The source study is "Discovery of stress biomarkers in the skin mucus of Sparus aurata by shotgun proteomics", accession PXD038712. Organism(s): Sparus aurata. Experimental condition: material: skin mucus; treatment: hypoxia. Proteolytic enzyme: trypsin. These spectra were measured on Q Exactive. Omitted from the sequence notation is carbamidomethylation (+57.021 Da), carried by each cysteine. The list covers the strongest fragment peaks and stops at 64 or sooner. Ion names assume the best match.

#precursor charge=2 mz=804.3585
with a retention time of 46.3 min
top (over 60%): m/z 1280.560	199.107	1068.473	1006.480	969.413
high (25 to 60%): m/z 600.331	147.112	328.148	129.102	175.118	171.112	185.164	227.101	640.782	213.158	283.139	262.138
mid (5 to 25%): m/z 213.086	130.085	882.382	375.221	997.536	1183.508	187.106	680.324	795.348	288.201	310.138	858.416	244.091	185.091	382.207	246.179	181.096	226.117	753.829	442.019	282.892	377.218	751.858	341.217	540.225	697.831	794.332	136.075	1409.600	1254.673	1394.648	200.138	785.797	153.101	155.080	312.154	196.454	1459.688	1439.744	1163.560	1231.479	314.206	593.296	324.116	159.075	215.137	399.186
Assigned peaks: 129.10: y1-H2O, 130.09: y1-NH3, 147.11: y1, 171.11: a2, 181.10: b2-H2O, 185.09: internal PD-CO, 187.11: internal VS, 199.11: b2, 213.09: internal PD, 227.10: internal PE, 246.18: y2, 310.14: b3-H2O, 312.15: internal PDV, 328.15: b3, 377.22: y3, 399.19: internal PDVS, 540.23: b5, 593.30: y5, 640.78: y12²⁺, 680.32: y6, 753.83: y14²⁺, 795.35: y7, 882.38: y8, 969.41: y9, 1068.47: y10, 1183.51: y11, 1231.48: b12, 1280.56: y12, 1409.60: y13
Assignment: TPEPDVSSDSSEMVK (prob. 0.99)
PTMs: none | Calculated mass: 1606.7032 Da | Share of listed intensity explained: 58% | Bond coverage: 13 of 14 | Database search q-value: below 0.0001 | Protein match: Inhibitor of nuclear factor kappa-B kinase subunit alpha (CHUK, A0A671YKM0) | Position in protein: 591-605 | Taxon: Sparus aurata | Neutral mass: 1606.702 Da
Further peaks fit a co-eluting peptide: VLTEYERDPQLDK, charge 2, m/z 803.41; its peaks: 213.16: b2, 262.14: y2, 314.21: b3, 375.22: y3, 600.33: y5, 1006.48: b8, 1163.56: y9, 1459.69: b12